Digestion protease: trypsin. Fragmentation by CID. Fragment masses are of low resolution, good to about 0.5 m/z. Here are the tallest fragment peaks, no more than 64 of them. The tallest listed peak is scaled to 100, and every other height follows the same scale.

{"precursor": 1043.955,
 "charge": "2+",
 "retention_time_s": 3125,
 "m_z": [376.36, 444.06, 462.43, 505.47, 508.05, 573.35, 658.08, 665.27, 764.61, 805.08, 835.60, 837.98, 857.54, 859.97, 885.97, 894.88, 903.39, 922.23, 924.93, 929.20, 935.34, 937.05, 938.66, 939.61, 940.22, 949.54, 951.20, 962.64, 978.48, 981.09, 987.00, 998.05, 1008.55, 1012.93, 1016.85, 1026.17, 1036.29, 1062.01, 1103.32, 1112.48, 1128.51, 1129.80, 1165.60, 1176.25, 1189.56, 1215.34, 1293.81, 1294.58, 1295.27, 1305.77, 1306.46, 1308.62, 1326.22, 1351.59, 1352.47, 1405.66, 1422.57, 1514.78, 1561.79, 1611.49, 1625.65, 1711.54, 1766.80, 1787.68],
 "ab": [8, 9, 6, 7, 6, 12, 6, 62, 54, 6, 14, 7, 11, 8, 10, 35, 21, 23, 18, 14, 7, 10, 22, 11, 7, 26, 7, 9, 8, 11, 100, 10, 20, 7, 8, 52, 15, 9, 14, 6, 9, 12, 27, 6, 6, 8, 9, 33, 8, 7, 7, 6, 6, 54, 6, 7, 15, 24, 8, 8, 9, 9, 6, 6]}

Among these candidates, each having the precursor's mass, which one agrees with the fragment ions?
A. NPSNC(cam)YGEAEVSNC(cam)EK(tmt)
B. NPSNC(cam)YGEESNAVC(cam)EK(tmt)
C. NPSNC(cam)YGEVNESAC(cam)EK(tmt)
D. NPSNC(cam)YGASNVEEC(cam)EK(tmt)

B: NPSNC(cam)YGEESNAVC(cam)EK(tmt). Count of matched b and y ions: 16 for A, 19 for B, 15 for C and 15 for D.

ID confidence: confident
Fragment annotation: 376.36 (y(1)) | 505.47 (y(2)) | 665.27 (y(3)) | 764.61 (y(4)) | 835.60 (y(5)) | 949.54 (y(6)) | 1036.29 (y(7)) | 1165.60 (y(8)) | 1294.58 (y(9)) | 1351.59 (y(10)) | 1514.78 (y(11)) | 837.98 (y(12)++) | 894.88 (y(13)++) | 938.66 (y(14)++) | 987.00 (y(15)++) | 573.35 (b(5)) | 922.23 (b(8)) | 1422.57 (b(13)) | 1711.54 (b(15)) | 885.97 (y(13)-H2O++) | 1306.46 (b(12)-NH3) | 1405.66 (b(13)-NH3) | 1352.47 (y(10) M+1)